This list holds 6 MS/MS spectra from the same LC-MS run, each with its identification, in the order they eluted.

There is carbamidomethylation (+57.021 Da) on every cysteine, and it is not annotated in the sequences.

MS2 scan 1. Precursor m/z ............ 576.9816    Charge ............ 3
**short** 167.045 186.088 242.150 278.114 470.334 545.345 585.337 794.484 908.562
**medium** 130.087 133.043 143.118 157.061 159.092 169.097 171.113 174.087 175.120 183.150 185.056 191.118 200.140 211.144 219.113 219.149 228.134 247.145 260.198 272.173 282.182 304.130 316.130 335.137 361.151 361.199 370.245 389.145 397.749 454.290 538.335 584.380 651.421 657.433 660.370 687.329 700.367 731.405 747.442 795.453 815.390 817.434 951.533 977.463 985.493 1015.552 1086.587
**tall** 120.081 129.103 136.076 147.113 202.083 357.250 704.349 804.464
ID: KQIPAITCIQSQWR (high)
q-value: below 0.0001
Measured neutral mass: 1727.923 Da
Order not fixed by the main ion series: K1-I3, P4-A5, Q10-Q12
Fragment assignments:
* 175.120 = y1+ +R
* 361.199 = y2+ +W
* 704.349 = y5+ +QSQ
* 817.434 = y6+ +I
* 977.463 = y7+ +C
* 370.245 = b3+ +KQI
* 538.335 = b5+ +PA
* 651.421 = b6+ +I
* 133.043 = imm C(cam)
* 159.092 = imm W

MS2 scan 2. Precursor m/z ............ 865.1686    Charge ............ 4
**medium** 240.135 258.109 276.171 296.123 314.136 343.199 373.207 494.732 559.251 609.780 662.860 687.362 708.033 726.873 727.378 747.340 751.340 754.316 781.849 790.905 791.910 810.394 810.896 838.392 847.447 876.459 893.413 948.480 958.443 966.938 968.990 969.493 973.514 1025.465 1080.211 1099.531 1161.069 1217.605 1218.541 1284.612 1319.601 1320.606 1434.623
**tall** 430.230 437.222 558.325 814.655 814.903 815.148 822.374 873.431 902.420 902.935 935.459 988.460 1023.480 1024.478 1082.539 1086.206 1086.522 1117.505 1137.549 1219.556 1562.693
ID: MAPSETHGAAAIFKLEGALGADTTEDGEEKGPEK (very high)
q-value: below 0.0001
Measured neutral mass: 3456.645 Da
Order not fixed by the main ion series: M1-S4, E5-H7, G8-A11, G17-A18, G20-A21, G27-E28, P32-K34
Fragment assignments:
* 373.207 = y3+ +PEK
* 430.230 = y4+ +G
* 558.325 = y5+ +K
* 687.362 = y6+ +E
* 873.431 = y8+ +GE
* 437.222 = y8++
* 988.460 = y9+ +D
* 494.732 = y9++
* 1117.505 = y10+ +E
* 559.251 = y10++
* 1218.541 = y11+ +T
* 609.780 = y11++
* 1319.601 = y12+ +T
* 1434.623 = y13+ +D
* 1562.693 = y15+ +GA
* 781.849 = y15++
* 838.392 = y16++ +L
* 902.420 = y18++ +GA
* 966.938 = y19++ +E
* 1023.480 = y20++ +L
* 1161.069 = y22++ +FK
* 1217.605 = y23++ +I
* 1024.478 = y30+++
* 754.316 = b7+
* 1137.549 = b12+
* 1284.612 = b13+ +F
* 948.480 = b19++
* 893.413 = y18-H2O++
* 258.109 = internal-EGA
* 276.171 = internal-FK
* 296.123 = internal-PSE-H2O
* 314.136 = internal-PSE

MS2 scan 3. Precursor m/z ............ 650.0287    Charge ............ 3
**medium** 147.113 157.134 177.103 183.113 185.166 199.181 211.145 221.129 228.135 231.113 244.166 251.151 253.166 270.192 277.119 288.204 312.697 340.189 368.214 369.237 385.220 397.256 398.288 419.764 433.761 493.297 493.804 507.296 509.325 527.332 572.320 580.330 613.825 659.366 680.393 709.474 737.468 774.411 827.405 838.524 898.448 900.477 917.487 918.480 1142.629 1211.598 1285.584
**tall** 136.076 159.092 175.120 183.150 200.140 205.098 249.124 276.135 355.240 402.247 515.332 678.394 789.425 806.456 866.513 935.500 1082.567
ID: IRKEPLEFEQYLNLR (very high)
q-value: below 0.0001
Measured neutral mass: 1947.064 Da
Order not fixed by the main ion series: I1-R2
Fragment assignments:
* 175.120 = y1+ +R
* 288.204 = y2+ +L
* 402.247 = y3+ +N
* 515.332 = y4+ +L
* 678.394 = y5+ +Y
* 806.456 = y6+ +Q
* 935.500 = y7+ +E
* 1082.567 = y8+ +F
* 1211.598 = y9+ +E
* 270.192 = b2+ +IR
* 398.288 = b3+ +K
* 527.332 = b4+ +E
* 312.697 = b5++ +P
* 737.468 = b6+ +L
* 369.237 = b6++
* 866.513 = b7+ +E
* 433.761 = b7++
* 507.296 = b8++ +F
* 1142.629 = b9+ +E
* 385.220 = y3-NH3+
* 789.425 = y6-NH3+
* 917.487 = y7-H2O+
* 918.480 = y7-NH3+
* 253.166 = b2-NH3+
* 509.325 = b4-H2O+
* 709.474 = a6+
* 183.150 = internal-PL-CO
* 200.140 = internal-LN-CO
* 211.145 = internal-PL
* 228.135 = internal-LN
* 249.124 = internal-EF-CO
* 277.119 = internal-EF
* 340.189 = internal-EPL
* 136.076 = imm Y

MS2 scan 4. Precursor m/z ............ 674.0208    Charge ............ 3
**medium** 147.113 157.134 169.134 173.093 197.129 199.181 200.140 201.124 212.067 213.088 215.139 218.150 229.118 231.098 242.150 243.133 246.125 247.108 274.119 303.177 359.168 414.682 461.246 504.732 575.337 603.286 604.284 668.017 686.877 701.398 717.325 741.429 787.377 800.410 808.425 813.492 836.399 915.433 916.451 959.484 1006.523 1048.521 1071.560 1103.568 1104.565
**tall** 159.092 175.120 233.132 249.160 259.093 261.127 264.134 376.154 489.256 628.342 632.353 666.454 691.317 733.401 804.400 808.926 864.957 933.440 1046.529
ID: QYIQDRIPSWTGPGFVR (very high)
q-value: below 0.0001
Measured neutral mass: 2019.041 Da
Order not fixed by the main ion series: Q1-Y2, Q4-D5, S9-W10, P13-G14, F15-V16
Fragment assignments:
* 175.120 = y1+ +R
* 575.337 = y5+
* 632.353 = y6+ +G
* 733.401 = y7+ +T
* 1006.523 = y9+ +SW
* 1103.568 = y10+ +P
* 686.877 = y12++ +RI
* 808.425 = y14++ +QD
* 864.957 = y15++ +I
* 804.400 = b6+
* 800.410 = b14++
* 461.246 = y4-NH3+
* 274.119 = b2-H2O+
* 787.377 = b6-NH3+
* 264.134 = a2+
* 668.017 = precursor-H2O+++
* 159.092 = imm W
* 1104.565 = y10+ 13C

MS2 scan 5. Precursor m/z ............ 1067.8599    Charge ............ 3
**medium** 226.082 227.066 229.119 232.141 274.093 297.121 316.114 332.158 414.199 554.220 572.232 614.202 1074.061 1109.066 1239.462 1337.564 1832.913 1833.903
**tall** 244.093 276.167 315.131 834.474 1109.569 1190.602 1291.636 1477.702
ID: DQAQEDAQVAAEILEIADTPSGDKTSLETR (high)
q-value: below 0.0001
Measured neutral mass: 3200.558 Da
Order not fixed by the main ion series: D1-Q2, Q4-E5, D6-V9, A10-I13, L14-I16, A17-D18, P20-D23, K24-E28, T29-R30
Fragment assignments:
* 276.167 = y2+ +TR
* 834.474 = y7+
* 1190.602 = y11+
* 1291.636 = y12+ +T
* 1477.702 = y14+ +AD
* 1832.913 = y17+ +LEI
* 1109.066 = y21++
* 244.093 = b2+ +DQ
* 315.131 = b3+ +A
* 572.232 = b5+ +QE
* 226.082 = b2-H2O+
* 227.066 = b2-NH3+
* 297.121 = b3-H2O+
* 554.220 = b5-H2O+
* 316.114 = internal-EDA
* 414.199 = internal-DAQV
* 1833.903 = y17+ 13C

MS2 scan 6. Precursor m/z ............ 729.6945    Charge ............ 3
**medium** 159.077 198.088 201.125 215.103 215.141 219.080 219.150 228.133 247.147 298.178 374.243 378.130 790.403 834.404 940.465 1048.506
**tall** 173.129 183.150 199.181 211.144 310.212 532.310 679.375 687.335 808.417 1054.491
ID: SLPIVFDDFVDMEFGTGAVK (high)
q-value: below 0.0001
Measured neutral mass: 2186.062 Da
Order not fixed by the main ion series: S1-L2, I4-V10, D11-M12, G15-T16, G17-K20
Fragment assignments:
* 374.243 = y4+
* 532.310 = y6+ +GT
* 679.375 = y7+ +F
* 808.417 = y8+ +E
* 1054.491 = y10+ +DM
* 201.125 = b2+ +SL
* 298.178 = b3+ +P
* 790.403 = y8-H2O+
* 173.129 = a2+
* 159.077 = internal-GT
* 183.150 = internal-LP-CO
* 211.144 = internal-LP
* 215.103 = internal-VD
* 219.150 = internal-VF-CO
* 228.133 = internal-GAV
* 247.147 = internal-VF
* 310.212 = internal-PIV
* 378.130 = internal-FDD
* 687.335 = internal-PIVFDD

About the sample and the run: Sample organism: Mus musculus. Recorded for this sample: strain: GAN-KP gastric cancer cells; material: extracellular vesicles from conditioned medium. Digestion protease: trypsin. Spectra from Q Exactive.